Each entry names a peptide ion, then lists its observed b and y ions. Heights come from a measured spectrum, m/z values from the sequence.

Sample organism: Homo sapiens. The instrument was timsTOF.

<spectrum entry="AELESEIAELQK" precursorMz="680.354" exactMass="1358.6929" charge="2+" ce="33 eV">
<mzs>314.1711 443.2137 517.2980 530.2457 588.3351 659.2883 701.4192 772.3723 830.4618 843.4094 917.4938 972.4520 1046.5364</mzs>
<intensities>100 63 63 60 48 72 72 79 50 44 74 9 79</intensities>
<ion>"b3" "b4" "y4" "b5" "y5" "b6" "y6" "b7" "y7" "b8" "y8" "b9" "y9"</ion>
</spectrum>

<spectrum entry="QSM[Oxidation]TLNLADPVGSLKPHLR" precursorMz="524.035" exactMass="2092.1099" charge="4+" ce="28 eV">
<mzs>288.2030 363.1333 425.2619 425.7665 454.2773 464.1810 503.8115 522.3147 552.3378 577.2650 609.8513 645.3699 650.4097 691.3079 701.9119 758.9333 763.4937 804.3920 850.5258 875.4291 907.5472 990.4561 1006.6156 1103.6683 1218.6953 1289.7324</mzs>
<intensities>8 10 13 12 36 23 37 59 100 25 63 59 30 75 13 15 5 8 26 6 41 5 12 8 5 7</intensities>
<ion>"y2" "b3" "y3" "y7(2+)" "y8(2+)" "b4" "y9(2+)" "y4" "y10(2+)" "b5" "y11(2+)" "y12(2+)" "y5" "b6" "y13(2+)" "y14(2+)" "y6" "b7" "y7" "b8" "y8" "b9" "y9" "y10" "y11" "y12"</ion>
</spectrum>

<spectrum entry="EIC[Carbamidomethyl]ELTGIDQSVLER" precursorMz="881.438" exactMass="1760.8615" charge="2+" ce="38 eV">
<mzs>403.1646 417.2456 532.2072 645.2913 731.4046 746.3389 846.4316 916.4445 959.5156 1016.5371 1117.5848 1159.5299 1230.6688 1519.7421</mzs>
<intensities>79 100 60 71 46 60 66 54 9 94 90 37 36 14</intensities>
<ion>"b3" "y3" "b4" "b5" "y6" "b6" "y7" "b8" "y8" "y9" "y10" "b10" "y11" "y13"</ion>
</spectrum>

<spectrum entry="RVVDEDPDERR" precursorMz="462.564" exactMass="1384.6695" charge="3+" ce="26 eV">
<mzs>336.6748 406.2009 458.7096 470.2722 565.7573 575.2896 599.3148 672.3423 714.3417 926.4214 1031.4388</mzs>
<intensities>56 42 55 100 51 45 55 22 80 31 22</intensities>
<ion>"y5(2+)" "b7(2+)" "y7(2+)" "b4" "y9(2+)" "y4" "b5" "y5" "b6" "b8" "y8"</ion>
</spectrum>

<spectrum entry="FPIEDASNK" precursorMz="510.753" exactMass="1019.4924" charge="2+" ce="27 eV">
<mzs>245.1284 419.2249 487.2551 534.2518 602.2820 663.2944 760.3512 776.3785 873.4312</mzs>
<intensities>66 67 63 76 62 100 27 83 56</intensities>
<ion>"b2" "y4" "b4" "y5" "b5" "y6" "b7" "y7" "y8"</ion>
</spectrum>

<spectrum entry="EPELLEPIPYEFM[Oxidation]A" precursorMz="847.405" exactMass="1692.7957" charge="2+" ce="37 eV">
<mzs>384.1588 469.2293 513.2014 582.3134 676.2647 711.3560 773.3174 808.4087 886.4015 921.4928 983.4543 1018.5455 1112.4968 1181.6089 1310.6515 1457.7198</mzs>
<intensities>37 19 21 25 22 31 100 19 29 72 19 18 16 16 19 19</intensities>
<ion>"y3" "b4" "y4" "b5" "y5" "b6" "y6" "b7" "y7" "b8" "y8" "b9" "y9" "b10" "b11" "b12"</ion>
</spectrum>

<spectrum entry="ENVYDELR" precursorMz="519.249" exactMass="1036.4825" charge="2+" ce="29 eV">
<mzs>244.0928 288.2030 417.2456 532.2725 695.3359 794.4043 908.4472</mzs>
<intensities>22 21 31 47 100 63 12</intensities>
<ion>"b2" "y2" "y3" "y4" "y5" "y6" "y7"</ion>
</spectrum>

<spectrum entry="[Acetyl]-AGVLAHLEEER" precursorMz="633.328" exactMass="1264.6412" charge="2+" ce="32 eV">
<mzs>270.1448 304.1616 383.2289 433.2041 454.2660 562.2467 675.3308 704.4090 812.3897 833.4516 883.4268 962.4942 996.5109</mzs>
<intensities>100 50 57 88 65 63 41 64 70 49 93 46 65</intensities>
<ion>"b3" "y2" "b4" "y3" "b5" "y4" "y5" "b7" "y6" "b8" "y7" "b9" "y8"</ion>
</spectrum>

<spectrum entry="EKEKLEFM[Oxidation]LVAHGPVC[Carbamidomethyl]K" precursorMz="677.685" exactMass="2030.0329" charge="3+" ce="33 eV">
<mzs>307.1435 349.1761 384.6947 387.1874 434.2289 490.7709 503.2646 560.2861 628.3665 637.8228 667.8549 697.3450 702.3441 768.3821 822.9337 862.9556 867.4506 887.4550 904.4775 942.9709 1164.5969 1263.6653 1334.7024</mzs>
<intensities>36 72 97 100 78 77 55 57 32 39 87 46 53 83 48 85 59 44 56 52 42 34 30</intensities>
<ion>"y2" "y6(2+)" "y7(2+)" "b3" "y8(2+)" "y9(2+)" "y4" "y5" "b5" "y11(2+)" "b11(2+)" "y6" "y12(2+)" "y7" "y14(2+)" "b15(2+)" "y8" "y15(2+)" "b7" "b16(2+)" "b9" "b10" "b11"</ion>
</spectrum>